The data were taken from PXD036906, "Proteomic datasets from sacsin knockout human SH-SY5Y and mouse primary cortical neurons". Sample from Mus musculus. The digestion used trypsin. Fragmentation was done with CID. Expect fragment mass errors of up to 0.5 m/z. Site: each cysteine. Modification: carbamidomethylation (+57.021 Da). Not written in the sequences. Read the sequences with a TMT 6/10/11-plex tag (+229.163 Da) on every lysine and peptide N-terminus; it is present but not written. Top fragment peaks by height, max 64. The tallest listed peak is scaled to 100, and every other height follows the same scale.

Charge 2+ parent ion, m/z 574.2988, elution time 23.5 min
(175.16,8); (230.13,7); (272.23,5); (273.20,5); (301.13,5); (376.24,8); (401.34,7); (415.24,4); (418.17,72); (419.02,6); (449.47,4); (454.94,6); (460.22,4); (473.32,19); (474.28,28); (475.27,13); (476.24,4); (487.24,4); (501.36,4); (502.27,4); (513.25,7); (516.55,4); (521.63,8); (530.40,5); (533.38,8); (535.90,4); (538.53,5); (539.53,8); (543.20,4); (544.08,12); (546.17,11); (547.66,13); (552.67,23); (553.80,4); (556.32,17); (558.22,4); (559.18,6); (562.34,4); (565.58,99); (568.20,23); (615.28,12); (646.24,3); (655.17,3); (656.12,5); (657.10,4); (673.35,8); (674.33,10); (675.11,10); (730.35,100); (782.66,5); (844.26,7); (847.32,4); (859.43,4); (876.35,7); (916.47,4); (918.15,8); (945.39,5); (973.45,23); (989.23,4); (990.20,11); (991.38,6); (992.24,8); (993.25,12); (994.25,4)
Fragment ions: 175.16 [y1] | 418.17 [y3] | 646.24 [y5] | 847.32 [y7] | 301.13 [b1] | 415.24 [b2] | 502.27 [b3] | 615.28 [b4] | 730.35 [b5] | 973.45 [b7] | 474.28 [a3] | 565.58 [parent-H2O++] | 419.02 [y3 13C]
Top hit: ANSLDNER (very strong)
Modifications: only the fixed ones
Formula: C43[13C]4H79N14[15N]O18
Theoretical neutral mass: 1146.5832 Da
Error: -0.1 ppm
Share of listed intensity explained: 49%
Bond coverage: 6 of 7
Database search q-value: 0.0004
Stretches of unproven order: N6-E7